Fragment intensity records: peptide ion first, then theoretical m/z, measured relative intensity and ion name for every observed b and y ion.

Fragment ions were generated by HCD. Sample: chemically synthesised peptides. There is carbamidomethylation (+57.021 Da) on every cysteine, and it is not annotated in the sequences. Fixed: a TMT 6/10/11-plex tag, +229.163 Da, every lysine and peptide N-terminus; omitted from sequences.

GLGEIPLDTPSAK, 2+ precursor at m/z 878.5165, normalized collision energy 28
287.192	6	b1
376.276	18	y1
400.276	11	b2
447.313	6	y2
457.297	5	b3
585.850	2	y9²⁺
586.340	53	b4
631.398	34	y4
699.424	100	b5
732.445	81	y5
796.477	4	b6
847.472	10	y6
909.561	7	b7
960.556	2	y7
1024.588	59	b8
1057.609	76	y8
1125.635	9	b9
1170.693	9	y9
1299.736	2	y10
1309.720	1	b11
1356.757	4	y11
1380.757	3	b12

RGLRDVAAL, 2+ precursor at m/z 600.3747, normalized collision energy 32
132.102	4	y1
203.139	7	y2
274.176	2	y3
356.743	24	b4²⁺
386.271	15	b1
414.256	100	b5²⁺
463.790	11	b6²⁺
499.309	20	b7²⁺
534.827	40	b8²⁺
556.377	2	b3
644.373	2	y6
814.478	18	y8

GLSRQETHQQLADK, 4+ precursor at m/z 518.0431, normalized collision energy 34
281.674	1	y3²⁺
322.208	3	b4²⁺
376.276	34	y1
380.210	5	b8³⁺
400.276	1	b2
422.897	45	b9³⁺
450.759	9	b6²⁺
465.583	100	b10³⁺
491.303	52	y2
501.283	11	b7²⁺
503.277	22	b11³⁺
526.956	6	b12³⁺
534.804	1	y7²⁺
562.340	79	y3
565.299	4	b13³⁺
569.812	75	b8²⁺
585.327	2	y8²⁺
633.841	43	b9²⁺
675.424	27	y4
697.871	16	b10²⁺
754.413	2	b11²⁺
803.482	6	y5

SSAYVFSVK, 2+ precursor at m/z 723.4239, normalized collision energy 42
317.202	32	b1
376.276	59	y1
404.234	43	b2
475.271	77	b3
475.344	22	y2
562.376	37	y3
638.335	100	b4
737.403	50	b5
808.513	13	y5
884.472	20	b6
971.504	14	b7
1042.613	5	y7
1070.572	2	b8
1129.646	2	y8

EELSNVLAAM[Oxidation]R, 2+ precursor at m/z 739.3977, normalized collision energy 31
175.119	91	y1
359.213	71	b1
393.191	7	y3
464.229	11	y4
488.255	88	b2
577.313	14	y5
601.339	42	b3
688.371	12	b4
802.414	55	b5
877.456	30	y8
901.483	100	b6
990.540	31	y9
1014.567	79	b7
1085.604	86	b8
1119.583	27	y10
1156.641	51	b9
1303.677	10	b10

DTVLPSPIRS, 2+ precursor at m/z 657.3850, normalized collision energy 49
106.050	1	y1
262.151	12	y2
280.164	10	y5²⁺
345.197	91	b1
375.235	2	y3
446.245	100	b2
472.288	12	y4
545.313	97	b3
559.320	3	y5
656.373	11	y6
658.397	55	b4
755.450	2	b5
769.457	2	y7
842.482	7	b6
868.525	2	y8
969.573	6	y9
1052.619	1	b8

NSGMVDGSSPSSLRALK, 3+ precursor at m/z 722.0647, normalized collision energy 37
344.213	17	b1
376.276	22	y1
431.245	11	b2
488.267	11	b3
489.360	11	y2
550.853	11	y8²⁺
560.397	17	y3
594.369	6	y9²⁺
619.307	22	b4
666.396	100	y11²⁺
718.376	11	b5
723.909	11	y12²⁺
773.444	6	y13²⁺
833.402	39	b6
867.474	6	y15²⁺
910.991	11	y16²⁺
977.456	6	b8
1064.488	6	b9

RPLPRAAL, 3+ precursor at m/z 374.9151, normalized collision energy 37
132.102	68	y1
193.639	100	b1²⁺
203.139	19	y2
242.166	6	b2²⁺
264.169	7	y5²⁺
274.176	1	y3
298.708	79	b3²⁺
347.234	13	b4²⁺
386.271	10	b1
425.285	3	b5²⁺
430.277	9	y4
460.803	1	b6²⁺
496.322	1	b7²⁺
527.330	87	y5
596.408	1	b3
640.414	6	y6
693.461	3	b4
737.467	29	y7

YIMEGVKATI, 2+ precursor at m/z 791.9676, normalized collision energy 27
393.234	48	b1
506.318	50	b2
637.358	21	b3
640.378	63	b7²⁺
661.445	18	y4
675.896	75	b8²⁺
726.420	100	b9²⁺
766.401	42	b4
817.534	49	y6
823.422	12	b5
922.491	12	b6
946.577	18	y7
1077.618	29	y8
1190.702	24	y9

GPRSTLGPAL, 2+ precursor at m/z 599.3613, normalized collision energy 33
132.102	4	y1
203.139	3	y2
287.192	8	b1
300.192	38	y3
357.213	23	y4
364.716	9	b5²⁺
421.258	10	b6²⁺
449.769	25	b7²⁺
498.295	41	b8²⁺
533.814	100	b9²⁺
540.346	2	b3
627.378	1	b4
728.425	2	b5
841.509	10	b6
898.531	18	b7
911.531	5	y9
1066.621	3	b9